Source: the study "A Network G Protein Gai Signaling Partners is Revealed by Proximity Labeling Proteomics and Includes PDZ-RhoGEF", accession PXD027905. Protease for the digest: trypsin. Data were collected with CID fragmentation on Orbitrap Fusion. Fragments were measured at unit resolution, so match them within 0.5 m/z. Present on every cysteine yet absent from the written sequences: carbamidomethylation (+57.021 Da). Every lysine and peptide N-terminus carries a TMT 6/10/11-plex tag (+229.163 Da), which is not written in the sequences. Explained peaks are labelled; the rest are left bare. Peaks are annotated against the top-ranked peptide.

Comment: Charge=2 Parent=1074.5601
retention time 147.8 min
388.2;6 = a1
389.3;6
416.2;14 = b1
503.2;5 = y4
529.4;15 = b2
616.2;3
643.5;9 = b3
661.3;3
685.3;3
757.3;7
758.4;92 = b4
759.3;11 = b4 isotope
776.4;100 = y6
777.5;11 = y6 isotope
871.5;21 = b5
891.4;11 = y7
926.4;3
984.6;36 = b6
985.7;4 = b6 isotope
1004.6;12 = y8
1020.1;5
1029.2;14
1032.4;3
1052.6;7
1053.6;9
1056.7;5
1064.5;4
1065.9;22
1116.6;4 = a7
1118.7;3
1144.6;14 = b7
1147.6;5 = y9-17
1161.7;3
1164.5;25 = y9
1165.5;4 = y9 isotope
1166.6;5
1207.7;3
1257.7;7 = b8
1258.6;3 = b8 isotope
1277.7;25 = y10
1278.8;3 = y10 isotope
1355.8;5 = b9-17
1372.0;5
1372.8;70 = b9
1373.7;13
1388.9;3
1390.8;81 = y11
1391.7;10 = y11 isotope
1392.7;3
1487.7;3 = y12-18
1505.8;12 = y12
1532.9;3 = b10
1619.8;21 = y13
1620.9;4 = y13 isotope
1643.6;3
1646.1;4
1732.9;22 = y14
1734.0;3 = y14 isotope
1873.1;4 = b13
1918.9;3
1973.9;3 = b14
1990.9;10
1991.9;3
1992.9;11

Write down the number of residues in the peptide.
Length: 15 residues.

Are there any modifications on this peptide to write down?
The answer is no.

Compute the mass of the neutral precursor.
Neutral mass: 2147.106 Da; formula: (m/z − 1.00728) × 2.

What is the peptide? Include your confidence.
WLNDLLCLDCLNITR
How sure: 0.99
Could also be: none found

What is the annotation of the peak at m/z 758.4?
The peak at m/z 758.4 is b4: the first 4 residues (WLND), charge 1+.

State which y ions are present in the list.
y4, y6, y7, y8, y9, y10, y11, y12, y13 and y14.